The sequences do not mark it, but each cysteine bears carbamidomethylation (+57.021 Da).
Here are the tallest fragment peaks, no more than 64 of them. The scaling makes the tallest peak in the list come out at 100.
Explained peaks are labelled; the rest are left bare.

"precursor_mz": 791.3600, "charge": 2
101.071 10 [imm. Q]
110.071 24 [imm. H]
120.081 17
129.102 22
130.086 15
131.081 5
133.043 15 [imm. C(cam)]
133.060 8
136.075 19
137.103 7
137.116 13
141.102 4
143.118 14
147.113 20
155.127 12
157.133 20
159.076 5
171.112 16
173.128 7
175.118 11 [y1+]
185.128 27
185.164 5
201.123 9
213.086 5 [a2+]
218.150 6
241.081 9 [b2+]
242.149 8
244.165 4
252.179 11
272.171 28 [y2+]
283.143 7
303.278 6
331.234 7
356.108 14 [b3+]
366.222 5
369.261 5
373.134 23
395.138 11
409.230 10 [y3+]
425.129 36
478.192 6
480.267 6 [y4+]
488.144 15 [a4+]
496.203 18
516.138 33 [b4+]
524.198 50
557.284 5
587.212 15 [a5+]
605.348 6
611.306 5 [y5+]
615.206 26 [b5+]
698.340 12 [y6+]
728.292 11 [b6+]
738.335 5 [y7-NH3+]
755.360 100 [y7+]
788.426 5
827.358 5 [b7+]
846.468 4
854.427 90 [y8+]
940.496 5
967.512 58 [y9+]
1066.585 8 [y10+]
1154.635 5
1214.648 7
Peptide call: [Gln->pyro-Glu]-QEDCVIVGSMAHPR (confidence 99%)
Calculated monoisotopic mass: 1580.7075 Da; Precursor error: -1.3 ppm; Protein match: WD repeat-containing protein 76 (WDR76, Q9H967); Organism: Homo sapiens; Neutral mass: 1580.705 Da; Order taken from the database: Q1-E2

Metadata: The sample comes from Homo sapiens. Proteins were subjected to digestion with trypsin. Fragmentation was done with HCD.